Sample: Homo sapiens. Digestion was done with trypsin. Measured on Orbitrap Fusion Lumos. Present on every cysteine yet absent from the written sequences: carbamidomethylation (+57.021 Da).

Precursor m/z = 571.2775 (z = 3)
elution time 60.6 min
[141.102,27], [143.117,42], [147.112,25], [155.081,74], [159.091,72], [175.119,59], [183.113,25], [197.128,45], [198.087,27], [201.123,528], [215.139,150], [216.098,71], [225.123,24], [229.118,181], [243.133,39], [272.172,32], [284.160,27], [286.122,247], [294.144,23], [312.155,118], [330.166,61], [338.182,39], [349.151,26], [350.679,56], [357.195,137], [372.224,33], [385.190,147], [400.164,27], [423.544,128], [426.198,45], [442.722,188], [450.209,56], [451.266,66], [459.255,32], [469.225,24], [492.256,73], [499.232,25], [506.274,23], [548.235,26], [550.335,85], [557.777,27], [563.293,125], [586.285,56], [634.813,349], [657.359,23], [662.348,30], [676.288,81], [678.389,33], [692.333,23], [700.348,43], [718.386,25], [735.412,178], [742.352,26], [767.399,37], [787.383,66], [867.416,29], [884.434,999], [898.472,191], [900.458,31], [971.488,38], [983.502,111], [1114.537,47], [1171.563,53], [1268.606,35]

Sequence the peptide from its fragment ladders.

The 3+ precursor at m/z 571.2775 corresponds to a neutral mass of 1710.811 Da.

y ions read from the C-terminal end; the starting point is water plus a proton (19.018):
y1 175.119: +156.101 = R
y2 272.172: +97.053 = P
y4 506.274: +234.102 = a mass that would fit A + Y, or F + S, or H + P
y5 563.293: +57.019 = G
y6 700.348: +137.055 = H
y7 787.383: +87.035 = S
y8 884.434: +97.051 = P
y9 983.502: +99.068 = V
y10 1114.537: +131.035 = M
y11 1171.563: +57.026 = G
y12 1268.606: +97.043 = P
From the last y ion to the intact peptide (MH+): 443.21 = a gap, left open

The b ladder begins at 1.007 (a proton) and is read from the N-terminus:
b2 229.118: +228.111 = a mass that would fit D + L/I, or E + V, or M + P
b3 330.166: +101.048 = T

b 330.166 plus y 1268.606 differs from the neutral mass plus two protons by 114.05 = N

These singly charged ions give only part of the sequence: {228.111}TNPGMVPSHG{234.102}PR.

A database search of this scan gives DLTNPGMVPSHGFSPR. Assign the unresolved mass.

228.111 Da is DL, whose residues add up to 228.111.
234.102 Da is FS, whose residues add up to 234.100.
Peptide mass: 1710.815 Da (calculated).

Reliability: confident, 99%
Peak labels:
155.081 → internal PG
175.119 → y1
197.128 → internal VP
198.087 → internal TN-H2O
201.123 → a2
215.139 → internal LT
216.098 → internal TN
229.118 → b2
272.172 → y2
284.160 → internal VPS
286.122 → internal PGM
312.155 → b3-H2O
330.166 → b3
350.679 → y6^2+
385.190 → y7-H2O^2+
400.164 → internal NPGM
426.198 → b4-H2O
442.722 → y8^2+
492.256 → y9^2+
506.274 → y4
557.777 → y10^2+
563.293 → y5
586.285 → y11^2+
634.813 → y12^2+
700.348 → y6
742.352 → y14^2+
787.383 → y7
867.416 → y8-NH3
884.434 → y8
983.502 → y9
1114.537 → y10
1171.563 → y11
1268.606 → y12